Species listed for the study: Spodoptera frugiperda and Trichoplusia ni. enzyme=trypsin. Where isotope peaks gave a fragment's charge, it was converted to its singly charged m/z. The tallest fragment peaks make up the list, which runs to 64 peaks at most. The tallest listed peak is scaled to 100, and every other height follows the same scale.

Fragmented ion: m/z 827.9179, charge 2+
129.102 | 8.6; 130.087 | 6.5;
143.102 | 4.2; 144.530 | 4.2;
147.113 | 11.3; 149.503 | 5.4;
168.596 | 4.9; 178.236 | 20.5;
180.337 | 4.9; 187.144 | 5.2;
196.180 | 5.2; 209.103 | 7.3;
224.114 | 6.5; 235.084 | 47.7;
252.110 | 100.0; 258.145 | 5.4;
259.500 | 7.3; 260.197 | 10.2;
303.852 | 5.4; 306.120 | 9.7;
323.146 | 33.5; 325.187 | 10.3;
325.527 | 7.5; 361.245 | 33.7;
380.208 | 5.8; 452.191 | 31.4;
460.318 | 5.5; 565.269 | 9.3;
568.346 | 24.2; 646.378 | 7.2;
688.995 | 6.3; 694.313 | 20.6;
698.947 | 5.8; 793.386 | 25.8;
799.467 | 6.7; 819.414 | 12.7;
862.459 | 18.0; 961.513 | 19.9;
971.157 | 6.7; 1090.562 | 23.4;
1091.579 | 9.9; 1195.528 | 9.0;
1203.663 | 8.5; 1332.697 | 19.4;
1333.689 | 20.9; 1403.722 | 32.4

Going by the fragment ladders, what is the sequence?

With m/z 827.9179 and charge 2+, the precursor has a neutral mass of 1653.821 Da.

y ions in order from the C-terminus, measured from water plus a proton (19.018):
y1 147.113: +128.095 = K
y2 260.197: +113.084 = L/I
y3 361.245: +101.048 = T
y4 460.318: +99.073 = V
y ion 646.378: +186.060 = tentatively W, or A + D, or E + G, order unknown
y ion 862.459: +216.081 = tentatively D + T, or E + S, order unknown
y ion 961.513: +99.054 = V
y ion 1090.562: +129.049 = E
y ion 1203.663: +113.101 = L/I
y ion 1332.697: +129.034 = E
y ion 1403.722: +71.025 = A
The last y ion falls 251.11 short of MH+, which corresponds to tentatively H + N, order unknown

The b series goes from the N-terminus, and its starting value is a proton (1.007):
b2 252.110: +251.103 = tentatively H + N, order unknown
b3 323.146: +71.036 = A
b4 452.191: +129.045 = E
b5 565.269: +113.078 = L/I
b6 694.313: +129.044 = E
b7 793.386: +99.073 = V
b ion 1195.528: +402.142 = an unread stretch

Combined: <gap 251.103>AELEV<gap 216.081><gap 186.060>VTLK. These steps give only the mass of each gap. Each L may be isoleucine.

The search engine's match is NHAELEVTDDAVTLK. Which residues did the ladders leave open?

Gap 251.103 -> NH (251.102)
Gap 216.081 -> TD (216.075)
Gap 186.060 -> DA (186.064)
The whole peptide comes to 1653.821 Da, against 1653.821 measured.

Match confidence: very high
Peak annotations: 147.113 y1; 260.197 y2; 361.245 y3; 460.318 y4; 646.378 y6; 862.459 y8; 961.513 y9; 1090.562 y10; 1203.663 y11; 1332.697 y12; 1403.722 y13; 252.110 b2; 323.146 b3; 452.191 b4; 565.269 b5; 694.313 b6; 793.386 b7; 1195.528 b11; 129.102 y1-H2O; 130.087 y1-NH3; 235.084 b2-NH3; 306.120 b3-NH3; 224.114 a2; 819.414 precursor-NH3²⁺; 209.103 int. HA; 1333.689 y12 iso1